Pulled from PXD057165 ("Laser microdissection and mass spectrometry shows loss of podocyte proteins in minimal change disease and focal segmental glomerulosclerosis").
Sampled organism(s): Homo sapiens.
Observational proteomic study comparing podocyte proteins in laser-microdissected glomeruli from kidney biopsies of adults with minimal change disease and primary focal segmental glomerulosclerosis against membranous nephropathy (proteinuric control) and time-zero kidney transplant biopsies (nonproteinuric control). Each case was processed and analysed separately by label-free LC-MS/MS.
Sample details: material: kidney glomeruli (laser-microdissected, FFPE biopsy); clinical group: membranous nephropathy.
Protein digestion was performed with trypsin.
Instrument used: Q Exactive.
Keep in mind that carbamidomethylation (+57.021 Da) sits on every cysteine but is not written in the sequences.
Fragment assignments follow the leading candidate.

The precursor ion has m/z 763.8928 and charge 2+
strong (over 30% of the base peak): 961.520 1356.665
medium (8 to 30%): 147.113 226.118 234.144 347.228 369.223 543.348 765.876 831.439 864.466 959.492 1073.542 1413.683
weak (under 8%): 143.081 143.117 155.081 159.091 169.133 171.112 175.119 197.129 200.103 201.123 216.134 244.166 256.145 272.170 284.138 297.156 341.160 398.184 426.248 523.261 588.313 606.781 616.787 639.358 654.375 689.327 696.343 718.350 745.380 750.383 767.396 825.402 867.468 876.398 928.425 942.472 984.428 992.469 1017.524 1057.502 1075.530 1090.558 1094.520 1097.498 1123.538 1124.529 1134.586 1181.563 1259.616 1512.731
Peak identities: 147.113 [y1 +K]; 234.144 [y2 +S]; 347.228 [y3 +I]; 543.348 [y5 +PV]; 831.439 [y7 +CQ]; 959.492 [y8 +Q]; 1073.542 [y9 +N]; 1259.616 [y10 +W]; 1356.665 [y11 +P]; 1413.683 [y12 +G]; 171.112 [b2 +LG]; 696.343 [b6]; 984.428 [b8 +CQ]; 216.134 [y2-H2O]; 654.375 [y6-NH3]; 942.472 [y8-NH3]; 143.117 [a2]; 155.081 [GP internal]; 169.133 [PV-CO internal]; 197.129 [PV internal]; 201.123 [IS internal]; 226.118 [QP internal]; 256.145 [PW-CO internal]; 284.138 [PW internal]; 341.160 [GPW internal]; 398.184 [PWN internal]; 159.091 [immonium W]
First choice: LGPWNQCQPVISK
Confidence in the match: firm, 99%
Alternatives: none found
PTMs: only the fixed ones
Molecular formula: C68H107N19O19S
Calculated mass: 1525.7711 Da
Share of listed intensity explained: 50%
Bonds covered: 10 of 12
Species: Homo sapiens
Observed mass: 1525.771 Da
Order not fixed by the main ion series: C7-Q8, P9-V10